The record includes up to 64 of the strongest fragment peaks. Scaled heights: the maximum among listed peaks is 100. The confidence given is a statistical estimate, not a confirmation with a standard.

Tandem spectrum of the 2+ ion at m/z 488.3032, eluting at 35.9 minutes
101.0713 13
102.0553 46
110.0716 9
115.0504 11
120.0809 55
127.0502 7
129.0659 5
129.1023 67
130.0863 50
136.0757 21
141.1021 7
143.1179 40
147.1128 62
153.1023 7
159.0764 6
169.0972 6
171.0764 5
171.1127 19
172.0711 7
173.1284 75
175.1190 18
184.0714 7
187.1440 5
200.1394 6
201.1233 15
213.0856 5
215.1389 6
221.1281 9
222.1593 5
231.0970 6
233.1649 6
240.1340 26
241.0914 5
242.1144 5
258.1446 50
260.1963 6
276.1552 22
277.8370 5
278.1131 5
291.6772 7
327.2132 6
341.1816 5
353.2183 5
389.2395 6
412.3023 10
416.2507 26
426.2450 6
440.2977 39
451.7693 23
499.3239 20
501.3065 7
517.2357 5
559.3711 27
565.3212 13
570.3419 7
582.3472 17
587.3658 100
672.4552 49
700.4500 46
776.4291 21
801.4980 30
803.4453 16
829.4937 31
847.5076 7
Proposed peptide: RVAIFIEK
How sure: 0.99
PTMs: none
Chemical formula: C46H78N12O11
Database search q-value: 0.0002
Protein match: Protein RCC2 (RCC2, Q9P258)
Residues: 311-318
Precursor neutral mass: 974.592 Da
Stretches of unproven order: R1-A3
What each peak is:
102.0553 → E immonium
120.0809 → F immonium
129.1023 → y1-H2O+
130.0863 → y1-NH3+
143.1179 → VA-CO internal
147.1128 → y1+
171.1127 → VA internal
258.1446 → y2-H2O+
276.1552 → y2+
327.2132 → b3+
389.2395 → y3+
412.3023 → a4+
440.2977 → b4+
559.3711 → a5+
570.3419 → b5-NH3+
587.3658 → b5+
672.4552 → a6+
700.4500 → b6+
801.4980 → a7+
829.4937 → b7+

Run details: Organism(s): Homo sapiens. The digest was prepared with trypsin. Recorded with HCD fragmentation (instrument: Q Exactive).